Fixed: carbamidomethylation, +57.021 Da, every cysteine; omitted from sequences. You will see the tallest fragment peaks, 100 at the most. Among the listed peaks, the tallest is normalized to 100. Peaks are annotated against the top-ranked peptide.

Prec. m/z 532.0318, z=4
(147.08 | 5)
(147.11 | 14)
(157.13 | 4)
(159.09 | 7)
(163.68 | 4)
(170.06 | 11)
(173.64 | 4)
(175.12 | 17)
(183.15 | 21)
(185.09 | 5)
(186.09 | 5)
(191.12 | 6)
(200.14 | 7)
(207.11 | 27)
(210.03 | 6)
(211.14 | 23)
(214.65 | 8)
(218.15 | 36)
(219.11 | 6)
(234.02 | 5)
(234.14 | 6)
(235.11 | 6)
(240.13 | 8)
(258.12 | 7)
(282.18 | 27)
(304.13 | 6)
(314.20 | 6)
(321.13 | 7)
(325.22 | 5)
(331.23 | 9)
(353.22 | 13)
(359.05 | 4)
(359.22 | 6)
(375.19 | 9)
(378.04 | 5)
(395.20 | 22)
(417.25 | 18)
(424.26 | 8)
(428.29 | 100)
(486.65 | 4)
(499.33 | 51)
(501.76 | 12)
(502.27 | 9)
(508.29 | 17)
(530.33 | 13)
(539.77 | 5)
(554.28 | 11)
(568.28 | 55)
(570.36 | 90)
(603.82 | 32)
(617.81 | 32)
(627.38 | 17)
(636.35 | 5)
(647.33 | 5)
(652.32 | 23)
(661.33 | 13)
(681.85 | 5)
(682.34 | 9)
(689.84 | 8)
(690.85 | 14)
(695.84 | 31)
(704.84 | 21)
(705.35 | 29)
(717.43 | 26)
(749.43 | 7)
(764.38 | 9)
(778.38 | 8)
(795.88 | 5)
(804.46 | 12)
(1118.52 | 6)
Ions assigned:
y4 428.29
y6 570.36
b10^2 568.28
y5 499.33
y2 218.15
b11^2 617.81
b13-H2O^2 695.84
b13^2 iso1 705.35
int. SF-CO 207.11
int. APL 282.18
y7 717.43
b12-H2O^2 652.32
int. PL 211.14
int. PL-CO 183.15
b13^2 704.84
y1 147.11
int. AAPL 353.22
b12^2 661.33
y8 804.46
y3 331.23
b6^2 375.19
y4^2 214.65
b14^2 778.38
int. AAP 240.13
y2-H2O 200.14
int. FA-CO 191.12
b10-NH3 1118.52
int. FA 219.11
y7^2 359.22
int. SF 235.11
b9^2 539.77
Proposed peptide: TRGYRDIESGVSSFAAPLAK, probability 99%
Mods: none
Chemical formula: C93H149N27O30
Theoretical neutral mass: 2124.0964 Da
Share of listed intensity explained: 68%
Bond coverage: 12 of 19
Protein's organism: Leishmania tarentolae
Observed mass: 2124.098 Da
Order taken from the database: T1-D6, I7-S9

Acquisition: Species listed for the study: Leishmania tarentolae and Trypanosoma cruzi cruzi. The enzyme used for digestion was trypsin. Spectra were recorded on Q Exactive using HCD fragmentation.